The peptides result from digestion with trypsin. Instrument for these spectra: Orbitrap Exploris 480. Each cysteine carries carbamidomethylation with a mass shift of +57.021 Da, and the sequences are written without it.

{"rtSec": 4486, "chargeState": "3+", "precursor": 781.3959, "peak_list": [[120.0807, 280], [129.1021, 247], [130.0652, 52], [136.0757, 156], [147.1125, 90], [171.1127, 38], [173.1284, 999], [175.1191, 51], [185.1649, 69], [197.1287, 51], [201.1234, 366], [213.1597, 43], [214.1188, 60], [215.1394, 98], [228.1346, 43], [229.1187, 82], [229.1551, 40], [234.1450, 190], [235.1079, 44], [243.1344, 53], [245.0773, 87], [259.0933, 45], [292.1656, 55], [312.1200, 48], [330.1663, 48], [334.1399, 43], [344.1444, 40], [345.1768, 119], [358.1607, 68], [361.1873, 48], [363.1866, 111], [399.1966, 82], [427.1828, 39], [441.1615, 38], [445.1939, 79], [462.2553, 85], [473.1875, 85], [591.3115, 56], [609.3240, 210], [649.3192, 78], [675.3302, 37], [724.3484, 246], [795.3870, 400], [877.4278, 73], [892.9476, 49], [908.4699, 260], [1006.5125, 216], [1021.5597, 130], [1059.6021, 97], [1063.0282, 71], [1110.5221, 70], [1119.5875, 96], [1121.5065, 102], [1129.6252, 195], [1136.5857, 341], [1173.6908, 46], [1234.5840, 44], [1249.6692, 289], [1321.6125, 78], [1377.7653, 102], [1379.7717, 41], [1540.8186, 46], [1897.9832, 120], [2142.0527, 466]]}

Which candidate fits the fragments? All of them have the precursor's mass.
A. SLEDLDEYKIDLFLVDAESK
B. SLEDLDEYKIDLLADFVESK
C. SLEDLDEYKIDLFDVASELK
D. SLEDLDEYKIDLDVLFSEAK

Answer: B

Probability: 99%
Peak assignments:
ion	m/z
y1 +K	147.1125
y2 +S	234.1450
y3 +E	363.1866
y4 +V	462.2553
y5 +F	609.3240
y6 +D	724.3484
y7 +A	795.3870
y8 +L	908.4699
y9 +L	1021.5597
y10 +D	1136.5857
y11 +I	1249.6692
y12 +K	1377.7653
y13 +Y	1540.8186
y15++ +DE	892.9476
y16 +L	1897.9832
y18 +ED	2142.0527
b2 +SL	201.1234
b3 +E	330.1663
b4 +D	445.1939
b11	1321.6125
y1-H2O	129.1021
y3-H2O	345.1768
y5-H2O	591.3115
y18-NH3++	1063.0282
b4-H2O	427.1828
a2	173.1284
int. LE-CO	215.1394
int. DL	229.1187
int. LE	243.1344
int. ED	245.0773
int. YK	292.1656
int. ADF	334.1399
int. DLD	344.1444
int. LED	358.1607
int. EDLD	473.1875
Imm-F	120.0807
Imm-Y	136.0757